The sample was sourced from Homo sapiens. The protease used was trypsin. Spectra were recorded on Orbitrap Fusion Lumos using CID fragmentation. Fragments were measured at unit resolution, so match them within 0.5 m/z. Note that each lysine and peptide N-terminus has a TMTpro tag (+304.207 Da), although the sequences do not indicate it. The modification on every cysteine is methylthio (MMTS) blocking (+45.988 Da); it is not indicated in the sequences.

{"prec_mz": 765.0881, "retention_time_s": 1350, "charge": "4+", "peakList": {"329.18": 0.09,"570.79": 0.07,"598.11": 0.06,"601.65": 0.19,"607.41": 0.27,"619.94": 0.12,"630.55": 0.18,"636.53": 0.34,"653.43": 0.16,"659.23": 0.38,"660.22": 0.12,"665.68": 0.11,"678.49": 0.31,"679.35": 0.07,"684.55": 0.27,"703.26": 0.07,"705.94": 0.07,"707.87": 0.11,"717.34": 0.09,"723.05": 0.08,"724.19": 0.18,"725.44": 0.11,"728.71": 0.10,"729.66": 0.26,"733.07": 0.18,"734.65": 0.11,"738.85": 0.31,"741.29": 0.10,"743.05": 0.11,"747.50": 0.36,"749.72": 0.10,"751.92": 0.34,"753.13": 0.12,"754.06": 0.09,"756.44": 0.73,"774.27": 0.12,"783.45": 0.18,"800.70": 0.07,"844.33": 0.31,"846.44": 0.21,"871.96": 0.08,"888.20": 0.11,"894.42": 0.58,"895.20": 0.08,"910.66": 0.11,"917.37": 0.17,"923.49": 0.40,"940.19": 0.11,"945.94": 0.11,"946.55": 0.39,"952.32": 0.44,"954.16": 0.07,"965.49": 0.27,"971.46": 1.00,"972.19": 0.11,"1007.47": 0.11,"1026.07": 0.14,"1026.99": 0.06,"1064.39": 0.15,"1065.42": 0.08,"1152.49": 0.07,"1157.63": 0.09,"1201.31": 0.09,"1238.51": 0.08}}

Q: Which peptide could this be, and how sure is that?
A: SHQSSYGQHGSGSSQSSGYGQHGSSSGQ
Probability correct: 99%
Other contenders: nothing close

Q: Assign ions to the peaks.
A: 659.23: y7, 844.33: y9, 1007.47: y10, 1064.39: y11, 1238.51: y13, 619.94: y13++, 940.19: y20++, 1157.63: y24++, 1201.31: y25++, 329.18: b3++, 910.66: b15++, 607.41: b15+++, 954.16: b16++, 636.53: b16+++, 1026.07: b18++, 738.85: b19+++, 894.42: b24+++, 923.49: b25+++, 952.32: b26+++, 971.46: b27+++, 846.44: b14++ or b22+++, 660.22: y7 M+1, 1065.42: y11 M+1